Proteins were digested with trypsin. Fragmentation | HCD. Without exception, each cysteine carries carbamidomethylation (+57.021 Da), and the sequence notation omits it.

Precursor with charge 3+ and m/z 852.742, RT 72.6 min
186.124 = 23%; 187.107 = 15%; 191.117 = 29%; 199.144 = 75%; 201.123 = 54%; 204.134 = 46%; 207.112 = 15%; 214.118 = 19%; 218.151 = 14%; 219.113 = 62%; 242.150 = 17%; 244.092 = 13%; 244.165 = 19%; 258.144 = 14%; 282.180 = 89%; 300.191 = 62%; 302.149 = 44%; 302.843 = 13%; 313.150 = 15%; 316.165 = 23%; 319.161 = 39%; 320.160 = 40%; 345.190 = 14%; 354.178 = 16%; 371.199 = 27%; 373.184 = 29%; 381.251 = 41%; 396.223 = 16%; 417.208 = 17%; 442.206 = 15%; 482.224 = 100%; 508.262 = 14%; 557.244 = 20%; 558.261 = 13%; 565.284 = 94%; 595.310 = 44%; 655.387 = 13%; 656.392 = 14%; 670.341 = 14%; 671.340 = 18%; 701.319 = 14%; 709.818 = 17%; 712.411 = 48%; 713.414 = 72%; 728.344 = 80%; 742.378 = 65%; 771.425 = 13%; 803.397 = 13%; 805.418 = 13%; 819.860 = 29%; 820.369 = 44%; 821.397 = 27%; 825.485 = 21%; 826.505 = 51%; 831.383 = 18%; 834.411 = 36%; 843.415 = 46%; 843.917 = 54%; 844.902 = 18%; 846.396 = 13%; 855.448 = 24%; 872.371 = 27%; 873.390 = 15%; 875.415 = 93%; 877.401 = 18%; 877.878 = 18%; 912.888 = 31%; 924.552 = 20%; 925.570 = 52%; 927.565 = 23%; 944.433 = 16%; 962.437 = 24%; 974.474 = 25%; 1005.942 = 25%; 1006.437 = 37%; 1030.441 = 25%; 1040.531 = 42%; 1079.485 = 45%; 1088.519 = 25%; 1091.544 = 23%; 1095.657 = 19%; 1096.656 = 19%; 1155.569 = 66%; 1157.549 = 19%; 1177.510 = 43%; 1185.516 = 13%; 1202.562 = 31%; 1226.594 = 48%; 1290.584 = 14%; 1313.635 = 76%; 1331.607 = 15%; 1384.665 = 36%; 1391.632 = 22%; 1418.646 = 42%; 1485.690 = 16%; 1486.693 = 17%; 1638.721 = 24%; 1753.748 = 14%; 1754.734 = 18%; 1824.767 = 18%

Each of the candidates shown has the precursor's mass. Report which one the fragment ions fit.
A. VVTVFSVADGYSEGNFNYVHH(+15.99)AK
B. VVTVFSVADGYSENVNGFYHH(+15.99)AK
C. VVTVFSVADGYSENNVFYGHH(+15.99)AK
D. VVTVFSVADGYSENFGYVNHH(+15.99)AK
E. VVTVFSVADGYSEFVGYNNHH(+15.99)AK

Answer: C

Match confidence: fairly confident, 85%
Could also be: VVTVFSVADGYSENNVFYGH(+15.99)HAK - doubtful, 5%
Fragment matches under the best match: 565.284 -> y5; 875.415 -> y7; 282.180 -> b3-H2O; 728.344 -> y6; 199.144 -> b2; 300.191 -> b3; 201.123 -> y2-NH3; 1079.485 -> y19^2; 820.369 -> y14^2 M+1; 1418.646 -> y12; 381.251 -> b4-H2O; 1006.437 -> y18^2 M+1; 912.888 -> y16^2; 1202.562 -> y10; 819.860 -> y14^2; 371.199 -> y3; 1088.519 -> y9; 1005.942 -> y18^2; 974.474 -> y8; 962.437 -> y17^2; 1638.721 -> y14; 1824.767 -> y16; 709.818 -> y12^2; 354.178 -> y3-NH3; 1331.607 -> y11; 1753.748 -> y15; 258.144 -> internal-SVA; 218.151 -> y2; 508.262 -> y4; 701.319 -> y12-NH3^2; 1185.516 -> y10-NH3; 244.092 -> internal-ADG